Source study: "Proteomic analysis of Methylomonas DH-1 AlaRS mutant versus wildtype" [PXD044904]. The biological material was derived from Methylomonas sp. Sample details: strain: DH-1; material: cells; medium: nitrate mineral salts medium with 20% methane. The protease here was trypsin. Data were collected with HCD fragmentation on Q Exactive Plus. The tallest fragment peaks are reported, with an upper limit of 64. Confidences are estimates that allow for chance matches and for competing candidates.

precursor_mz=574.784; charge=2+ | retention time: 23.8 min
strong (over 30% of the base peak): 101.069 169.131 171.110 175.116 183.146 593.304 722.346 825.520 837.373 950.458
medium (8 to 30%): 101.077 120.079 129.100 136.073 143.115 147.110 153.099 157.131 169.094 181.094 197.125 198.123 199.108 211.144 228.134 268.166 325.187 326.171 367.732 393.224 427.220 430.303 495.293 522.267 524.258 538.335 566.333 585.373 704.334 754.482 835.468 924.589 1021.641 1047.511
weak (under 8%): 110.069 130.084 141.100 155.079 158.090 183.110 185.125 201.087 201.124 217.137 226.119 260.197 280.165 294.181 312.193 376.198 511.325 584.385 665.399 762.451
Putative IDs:
* TPLDEAEFAR | 99%
PTMs: none; Formula: C50H77N13O18; Monoisotopic mass: 1147.5510 Da; Explained intensity: 46%; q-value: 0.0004; Stretches of unproven order: F8-A9
Interpreted peaks:
mz,ion
120.079,imm F
158.090,y1-NH3+
171.110,a2+
175.116,y1+
181.094,b2-H2O+
199.108,b2+
201.087,EA internal
211.144,PL internal
294.181,b3-H2O+
312.193,b3+
326.171,PLD internal
376.198,y3-NH3+
393.224,y3+
427.220,b4+
522.267,y4+
524.258,y9++
593.304,y5+
704.334,y6-H2O+
722.346,y6+
837.373,y7+
950.458,y8+
1047.511,y9+